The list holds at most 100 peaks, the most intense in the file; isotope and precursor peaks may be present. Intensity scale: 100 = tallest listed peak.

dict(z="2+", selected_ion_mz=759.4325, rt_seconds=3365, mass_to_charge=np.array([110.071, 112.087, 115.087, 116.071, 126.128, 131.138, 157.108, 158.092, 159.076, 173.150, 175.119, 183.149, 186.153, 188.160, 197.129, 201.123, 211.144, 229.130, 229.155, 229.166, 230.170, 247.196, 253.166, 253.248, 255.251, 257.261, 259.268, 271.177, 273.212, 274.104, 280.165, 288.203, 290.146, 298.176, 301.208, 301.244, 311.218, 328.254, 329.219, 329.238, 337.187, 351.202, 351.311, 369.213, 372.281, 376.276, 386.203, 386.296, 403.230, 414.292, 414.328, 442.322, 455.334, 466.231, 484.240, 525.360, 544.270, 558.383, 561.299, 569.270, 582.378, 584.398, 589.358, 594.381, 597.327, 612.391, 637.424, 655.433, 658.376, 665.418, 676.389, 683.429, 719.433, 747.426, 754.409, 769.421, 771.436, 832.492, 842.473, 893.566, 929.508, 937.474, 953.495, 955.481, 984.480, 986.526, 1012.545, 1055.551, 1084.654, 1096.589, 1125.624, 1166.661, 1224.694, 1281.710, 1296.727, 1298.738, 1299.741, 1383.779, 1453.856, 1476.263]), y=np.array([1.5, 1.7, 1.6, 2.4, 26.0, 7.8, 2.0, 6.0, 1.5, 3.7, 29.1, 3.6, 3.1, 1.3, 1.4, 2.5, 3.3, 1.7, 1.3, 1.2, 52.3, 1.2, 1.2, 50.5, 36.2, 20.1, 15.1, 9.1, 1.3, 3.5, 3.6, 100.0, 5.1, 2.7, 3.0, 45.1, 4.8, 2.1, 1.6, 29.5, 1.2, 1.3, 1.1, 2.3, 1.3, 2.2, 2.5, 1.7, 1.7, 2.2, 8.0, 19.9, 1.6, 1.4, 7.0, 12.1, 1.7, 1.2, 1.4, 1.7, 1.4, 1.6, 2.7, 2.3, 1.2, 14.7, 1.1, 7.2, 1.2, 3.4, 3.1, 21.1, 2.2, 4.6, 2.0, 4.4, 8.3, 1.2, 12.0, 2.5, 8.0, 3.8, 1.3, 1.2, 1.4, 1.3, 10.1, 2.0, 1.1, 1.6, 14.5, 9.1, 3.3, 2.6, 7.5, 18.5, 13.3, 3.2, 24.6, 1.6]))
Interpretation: (tmt)-VLM(ox)SAPLSADLR
Confidence: 99%
Could also be: none
Mods: a TMT 6/10/11-plex tag on the N-terminus and oxidation on M3 | Calculated mass: 1516.8486 Da | Precursor error: +1.2 ppm | Matched intensity: 62% | Order taken from the database: P6-L7, S8-A9
Matched peaks:
  112.087 imm R-NH3
  126.128 tag reporter
  131.138 tag reporter
  157.108 y1-H2O
  158.092 y1-NH3
  175.119 y1
  230.170 cleaved tag
  271.177 y2-NH3
  274.104 int SAD
  280.165 int PLS-H2O
  288.203 y2
  298.176 int PLS
  301.244 a1
  329.238 b1
  369.213 int SAPL
  386.203 y3-NH3
  403.230 y3
  414.328 a2
  442.322 b2
  484.240 int PLSAD
  525.360 b3-CH4SO
  544.270 y5-NH3
  561.299 y5
  589.358 b3
  597.327 int PLSADL
  612.391 b4-CH4SO
  658.376 b4-H2O
  676.389 b4
  683.429 b5-CH4SO
  719.433 a5
  747.426 b5
  754.409 y7-NH3
  771.436 y7
  842.473 y8
  893.566 b7-CH4SO
  929.508 y9
  1012.545 y10-CH4SO
  1125.624 y11-CH4SO
  1166.661 b10-CH4SO

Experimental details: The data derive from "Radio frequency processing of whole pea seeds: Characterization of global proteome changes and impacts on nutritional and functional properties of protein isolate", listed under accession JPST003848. Taxonomy: Lathyrus oleraceus subsp. oleraceus. The sample: material: seed protein isolate. The proteins were cleaved with trypsin. The instrument used was Q Exactive.